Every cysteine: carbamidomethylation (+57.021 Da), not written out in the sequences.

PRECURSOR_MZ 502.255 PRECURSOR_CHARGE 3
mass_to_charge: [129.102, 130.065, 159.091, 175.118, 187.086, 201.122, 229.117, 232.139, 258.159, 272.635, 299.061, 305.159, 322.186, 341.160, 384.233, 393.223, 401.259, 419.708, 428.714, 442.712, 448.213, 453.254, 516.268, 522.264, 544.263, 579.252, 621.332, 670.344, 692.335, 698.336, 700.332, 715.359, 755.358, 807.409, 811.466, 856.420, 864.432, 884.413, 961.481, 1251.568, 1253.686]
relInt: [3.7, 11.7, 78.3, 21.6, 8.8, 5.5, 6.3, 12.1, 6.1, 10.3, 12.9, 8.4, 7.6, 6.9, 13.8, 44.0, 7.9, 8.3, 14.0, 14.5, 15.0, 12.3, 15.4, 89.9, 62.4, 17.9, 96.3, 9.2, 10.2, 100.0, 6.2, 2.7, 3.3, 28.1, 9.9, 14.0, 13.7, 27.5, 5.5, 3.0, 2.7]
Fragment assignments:
mz,ion
159.09,imm W
175.12,y1
201.12,int(VE-CO)
229.12,int(VE)
272.64,b4++
305.16,y2-NH3
322.19,y2
341.16,b6-NH3++
384.23,b3
393.22,y3
442.71,b7++
516.27,a4
522.26,y4
544.26,b4
621.33,y5
670.34,a6
698.34,b6
807.41,y6
856.42,a7
864.43,y7
884.41,b7
961.48,y8
Sequence: RINCPGWVEAFR
Confidence: 0.99
Share of listed intensity explained: 80%
Bond coverage: 9 of 11
From protein: Short-chain dehydrogenase/reductase SDR (MSMEI_4090, I7FPA9)
Organism: Mycolicibacterium smegmatis
Neutral mass: 1503.743 Da
Order taken from the database: R1-N3

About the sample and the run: The sample was sourced from Mycolicibacterium smegmatis. The sample: material: cells; genotype: CarD-FLAG; treatment: anhydrotetracycline induction; dose: 1 ng/mL anhydrotetracycline; time: stationary phase (24 h); medium: Middlebrook 7H9 with 0.2% glycerol and 0.05% Tween 80; extract: anti-FLAG immunoprecipitation eluate. The peptides come from proteins digested with trypsin. These are HCD spectra acquired on Orbitrap Fusion Lumos.